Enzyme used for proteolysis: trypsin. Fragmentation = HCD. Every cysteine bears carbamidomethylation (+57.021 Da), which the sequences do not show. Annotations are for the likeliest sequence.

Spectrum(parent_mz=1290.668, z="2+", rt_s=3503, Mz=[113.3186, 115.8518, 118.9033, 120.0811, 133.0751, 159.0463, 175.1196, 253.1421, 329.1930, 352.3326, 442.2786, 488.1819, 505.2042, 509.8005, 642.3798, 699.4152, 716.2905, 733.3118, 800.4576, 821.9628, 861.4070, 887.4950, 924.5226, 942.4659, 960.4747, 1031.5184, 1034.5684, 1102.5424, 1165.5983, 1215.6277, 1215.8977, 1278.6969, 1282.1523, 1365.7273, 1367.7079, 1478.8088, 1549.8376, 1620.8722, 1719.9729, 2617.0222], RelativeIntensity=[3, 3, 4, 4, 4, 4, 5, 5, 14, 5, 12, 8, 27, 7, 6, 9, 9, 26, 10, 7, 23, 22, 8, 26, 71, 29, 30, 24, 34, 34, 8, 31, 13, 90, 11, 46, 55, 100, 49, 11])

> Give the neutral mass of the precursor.
The neutral mass is 2579.321 Da, from (m/z − 1.00728) × 2.

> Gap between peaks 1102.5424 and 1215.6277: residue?
The spacing of 113.0853 matches leucine or isoleucine (L/I), whose residue mass is 113.0841.

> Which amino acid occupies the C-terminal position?
Residue: arginine (R).

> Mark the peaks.
y1 (175.1196), y3 (329.1930), y4 (442.2786), y7 (699.4152), y8 (800.4576), y9 (887.4950), y10 (1034.5684), y11 (1165.5983), y12 (1278.6969), y13 (1365.7273), y14 (1478.8088), y15 (1549.8376), y16 (1620.8722), y17 (1719.9729), y18^2 (924.5226), b4 (505.2042), b6 (733.3118), b7 (861.4070), b8 (960.4747), b9 (1031.5184), b10 (1102.5424), b11 (1215.6277), b4-NH3 (488.1819), b6-NH3 (716.2905), b8-H2O (942.4659), precursor-NH3^2 (1282.1523), immonium F (120.0811)

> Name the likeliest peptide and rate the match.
{"FNQDLDKVAAISLMFSTGSLIGPR": "90%"}

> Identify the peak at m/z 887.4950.
At m/z 887.4950 the ion is y9, which denotes the last 9 residues (STGSLIGPR), charge 1+.

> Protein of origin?
Lipase member H (LIPH, Q8WWY8), residues 382 to 405.

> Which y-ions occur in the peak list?
y1, y3, y4, y7, y8, y9, y10, y11, y12, y13, y14, y15, y16, y17 and y18.